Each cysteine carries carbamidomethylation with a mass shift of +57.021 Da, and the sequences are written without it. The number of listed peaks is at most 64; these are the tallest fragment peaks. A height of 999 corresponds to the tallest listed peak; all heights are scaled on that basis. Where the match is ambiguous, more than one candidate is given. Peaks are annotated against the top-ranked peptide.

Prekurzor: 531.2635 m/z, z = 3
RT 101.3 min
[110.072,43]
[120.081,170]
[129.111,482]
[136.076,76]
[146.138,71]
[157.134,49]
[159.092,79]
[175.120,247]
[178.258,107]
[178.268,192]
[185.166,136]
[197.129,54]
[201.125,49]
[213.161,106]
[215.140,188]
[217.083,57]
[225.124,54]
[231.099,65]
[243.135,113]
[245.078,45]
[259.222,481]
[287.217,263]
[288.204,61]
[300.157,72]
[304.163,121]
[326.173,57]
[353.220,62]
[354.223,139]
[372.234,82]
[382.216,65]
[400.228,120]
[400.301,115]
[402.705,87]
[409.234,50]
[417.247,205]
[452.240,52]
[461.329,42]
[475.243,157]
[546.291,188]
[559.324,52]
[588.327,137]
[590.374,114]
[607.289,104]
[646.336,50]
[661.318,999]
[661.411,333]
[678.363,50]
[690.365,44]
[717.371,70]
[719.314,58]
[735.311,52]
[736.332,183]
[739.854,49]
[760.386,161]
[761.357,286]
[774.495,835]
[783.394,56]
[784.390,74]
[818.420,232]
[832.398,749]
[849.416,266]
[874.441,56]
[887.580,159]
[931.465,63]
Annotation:
mz,ion
120.081,imm(F)
175.120,y1
304.163,y2
417.247,y3
546.291,y4
646.336,b5
661.318,y5
739.854,y12++
760.386,y6
761.357,b6
832.398,b7
931.465,b8
Possible peptides: {"LNRFDDAVDELER": "99%"}
Calculated mass: 1590.7638 Da
Mass error: +3.1 ppm
Bonds covered: 9 of 12
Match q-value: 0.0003
Protein match: Hypothetical conserved protein (RHE_CH00874, Q2KBV1)
Taxon: Rhizobium etli
Residues the ladder does not order: N2-D5

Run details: Species: Rhizobium etli CFN 42. Experimental condition: strain: CFN42; material: bacteroids from root nodules; setting: symbiosis with Phaseolus vulgaris; time: 18 days post-inoculation. Peptides were produced with trypsin as the protease. The peptide ions were fragmented by HCD; the mass spectrometer was LTQ.